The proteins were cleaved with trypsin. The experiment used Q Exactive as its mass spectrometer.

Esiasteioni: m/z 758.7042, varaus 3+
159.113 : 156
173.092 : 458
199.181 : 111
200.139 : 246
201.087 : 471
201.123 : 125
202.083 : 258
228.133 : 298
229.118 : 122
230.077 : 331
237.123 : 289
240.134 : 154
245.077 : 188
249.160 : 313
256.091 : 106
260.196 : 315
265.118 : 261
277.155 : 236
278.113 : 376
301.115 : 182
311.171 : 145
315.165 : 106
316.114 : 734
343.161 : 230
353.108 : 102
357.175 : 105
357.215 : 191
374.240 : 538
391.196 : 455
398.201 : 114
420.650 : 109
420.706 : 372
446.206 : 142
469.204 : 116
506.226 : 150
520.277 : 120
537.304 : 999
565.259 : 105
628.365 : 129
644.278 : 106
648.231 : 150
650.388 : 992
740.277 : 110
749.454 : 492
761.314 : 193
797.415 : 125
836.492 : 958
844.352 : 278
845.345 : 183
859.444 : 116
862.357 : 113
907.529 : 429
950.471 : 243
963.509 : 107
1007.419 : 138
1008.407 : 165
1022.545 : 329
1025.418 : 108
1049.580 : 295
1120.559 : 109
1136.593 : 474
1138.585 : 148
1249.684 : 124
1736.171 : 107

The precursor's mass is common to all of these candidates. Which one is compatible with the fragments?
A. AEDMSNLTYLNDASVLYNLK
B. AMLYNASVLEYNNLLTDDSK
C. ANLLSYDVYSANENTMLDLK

A - AEDMSNLTYLNDASVLYNLK.

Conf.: secure, 99%
Interpreted peaks:
- 260.196: y_2
- 374.240: y_3
- 537.304: y_4
- 650.388: y_5
- 749.454: y_6
- 836.492: y_7
- 907.529: y_8
- 1022.545: y_9
- 1136.593: y_10
- 1249.684: y_11
- 201.087: b_2
- 316.114: b_3
- 648.231: b_6
- 761.314: b_7
- 862.357: b_8
- 1025.418: b_9
- 357.215: y_3-NH3
- 520.277: y_4-NH3
- 844.352: b_8-H2O
- 845.345: b_8-NH3
- 1007.419: b_9-H2O
- 1008.407: b_9-NH3
- 173.092: a_2
- 200.139: int(NL-CO)
- 202.083: int(SN)
- 228.133: int(NL)
- 230.077: int(ND)
- 237.123: int(TY-CO)
- 245.077: int(ED)
- 249.160: int(YL-CO)
- 265.118: int(TY)
- 277.155: int(YL)
- 278.113: int(YN)
- 301.115: int(NDA)
- 315.165: int(SNL)
- 343.161: int(LND)
- 391.196: int(YLN)
- 446.206: int(MSNL)
- 506.226: int(YLND)